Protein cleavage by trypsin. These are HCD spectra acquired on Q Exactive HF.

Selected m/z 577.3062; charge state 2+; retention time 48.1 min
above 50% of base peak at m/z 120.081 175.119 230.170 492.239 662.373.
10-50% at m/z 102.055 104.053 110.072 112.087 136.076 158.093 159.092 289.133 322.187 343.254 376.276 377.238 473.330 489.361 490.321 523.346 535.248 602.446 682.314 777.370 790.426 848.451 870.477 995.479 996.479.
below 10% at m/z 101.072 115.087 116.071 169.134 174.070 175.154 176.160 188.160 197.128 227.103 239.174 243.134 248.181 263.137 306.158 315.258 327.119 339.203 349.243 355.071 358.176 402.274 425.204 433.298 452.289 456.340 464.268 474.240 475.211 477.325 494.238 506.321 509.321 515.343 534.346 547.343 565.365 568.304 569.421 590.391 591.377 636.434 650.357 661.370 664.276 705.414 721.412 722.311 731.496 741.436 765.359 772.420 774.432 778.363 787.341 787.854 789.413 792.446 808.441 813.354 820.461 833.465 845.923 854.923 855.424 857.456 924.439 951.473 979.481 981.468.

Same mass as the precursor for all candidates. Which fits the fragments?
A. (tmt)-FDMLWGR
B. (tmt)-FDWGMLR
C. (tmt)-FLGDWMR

(C)
In terms of matched b and y ions, the counts are 4 for A, 4 for B and 11 for C.

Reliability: very strong
Explained peaks: 662.373 = b4 | 175.119 = y1 | 492.239 = y3 | 230.170 = cleaved tag | 120.081 = imm(F) | 159.092 = imm(W) | 848.451 = b5 | 104.053 = imm(M) | 377.238 = b1 | 158.093 = y1-NH3 | 289.133 = y2-NH3 | 490.321 = b2 | 777.370 = y6 | 112.087 = imm(R-NH3) | 979.481 = b6 | 349.243 = a1 | 568.304 = prec-H2O 2+ | 664.276 = y5 | 547.343 = b3 | 306.158 = y2 | 475.211 = y3-NH3